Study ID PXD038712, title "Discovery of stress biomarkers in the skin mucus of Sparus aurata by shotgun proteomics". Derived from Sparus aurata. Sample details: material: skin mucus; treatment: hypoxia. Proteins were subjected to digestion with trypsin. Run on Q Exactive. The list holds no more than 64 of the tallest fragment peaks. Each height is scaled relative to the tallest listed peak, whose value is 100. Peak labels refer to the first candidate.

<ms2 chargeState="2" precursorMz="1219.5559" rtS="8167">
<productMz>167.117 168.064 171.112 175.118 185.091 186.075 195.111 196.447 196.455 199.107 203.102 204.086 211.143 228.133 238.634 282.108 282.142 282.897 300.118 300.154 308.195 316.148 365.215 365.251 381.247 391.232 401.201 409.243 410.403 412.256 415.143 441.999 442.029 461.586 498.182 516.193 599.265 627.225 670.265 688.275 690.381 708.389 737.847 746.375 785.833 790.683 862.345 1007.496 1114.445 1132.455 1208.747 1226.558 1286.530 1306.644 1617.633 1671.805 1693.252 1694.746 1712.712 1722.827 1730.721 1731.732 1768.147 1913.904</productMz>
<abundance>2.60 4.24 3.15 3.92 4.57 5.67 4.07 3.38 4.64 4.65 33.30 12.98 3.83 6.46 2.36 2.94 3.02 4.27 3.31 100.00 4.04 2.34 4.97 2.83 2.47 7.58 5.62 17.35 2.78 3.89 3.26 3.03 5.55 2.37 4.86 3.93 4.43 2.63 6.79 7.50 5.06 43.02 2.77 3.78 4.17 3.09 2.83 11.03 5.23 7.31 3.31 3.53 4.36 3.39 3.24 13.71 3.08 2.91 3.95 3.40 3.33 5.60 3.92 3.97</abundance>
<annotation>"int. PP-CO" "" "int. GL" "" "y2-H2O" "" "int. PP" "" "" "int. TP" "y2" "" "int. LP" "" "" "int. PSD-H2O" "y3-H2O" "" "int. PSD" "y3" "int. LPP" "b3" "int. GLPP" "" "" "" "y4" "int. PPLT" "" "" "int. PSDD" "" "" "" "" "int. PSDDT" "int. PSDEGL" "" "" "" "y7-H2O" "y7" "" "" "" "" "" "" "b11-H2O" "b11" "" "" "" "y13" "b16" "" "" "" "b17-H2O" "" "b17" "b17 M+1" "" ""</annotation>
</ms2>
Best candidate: DSLEPSDDTATPSDEGLPPLTPPS - 90%
PTMs: none | Theoretical neutral mass: 2437.1020 Da | Error: -2.0 ppm | Explained intensity: 63% | Bond coverage: 7 of 23 | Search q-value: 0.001 | Protein: Echinoderm microtubule-associated protein-like 4 (LOC115597163, A0A671XS99) | Protein positions: 974-997 | Species: Sparus aurata | Observed mass: 2437.097 Da | Order not fixed by the main ion series: D1-L3, E4-T11, P12-G16, P18-L20, P23-S24